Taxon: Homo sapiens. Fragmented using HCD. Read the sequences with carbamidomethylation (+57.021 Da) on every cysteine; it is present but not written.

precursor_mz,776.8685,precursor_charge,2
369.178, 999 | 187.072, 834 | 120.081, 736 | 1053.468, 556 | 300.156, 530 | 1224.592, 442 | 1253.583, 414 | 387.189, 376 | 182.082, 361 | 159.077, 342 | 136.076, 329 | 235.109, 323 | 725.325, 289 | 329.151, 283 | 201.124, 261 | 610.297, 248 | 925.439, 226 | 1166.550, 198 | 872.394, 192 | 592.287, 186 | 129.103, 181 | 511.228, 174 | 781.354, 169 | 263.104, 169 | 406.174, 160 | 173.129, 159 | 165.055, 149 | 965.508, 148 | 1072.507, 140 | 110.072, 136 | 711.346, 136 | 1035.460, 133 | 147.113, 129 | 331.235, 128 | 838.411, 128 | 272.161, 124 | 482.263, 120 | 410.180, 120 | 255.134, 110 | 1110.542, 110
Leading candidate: DALSISNAHTVDFY, almost certain
Mods: none | Chemical formula: C69H101N17O24 | Calculated monoisotopic mass: 1551.7205 Da | Precursor error: +1.2 ppm | Species: Homo sapiens | Precursor neutral mass: 1551.722 Da | Residues whose order the peaks leave open: D1-A2, S6-A8, H9-D12
Interpreted peaks: 182.082 = y1 +Y, 329.151 = y2 +F, 781.354 = y6, 1053.468 = y9 +SNA, 1166.550 = y10 +I, 1253.583 = y11 +S, 187.072 = b2 +DA, 300.156 = b3 +L, 387.189 = b4 +S, 1224.592 = b12, 1035.460 = y9-18, 369.178 = b4-18, 482.263 = b5-18, 159.077 = a2, 272.161 = a3, 173.129 = int. LS-28, 201.124 = int. LS, 235.109 = int. DF-28, 263.104 = int. DF, 410.180 = int. SNAH, 110.072 = immonium H, 120.081 = immonium F, 136.076 = immonium Y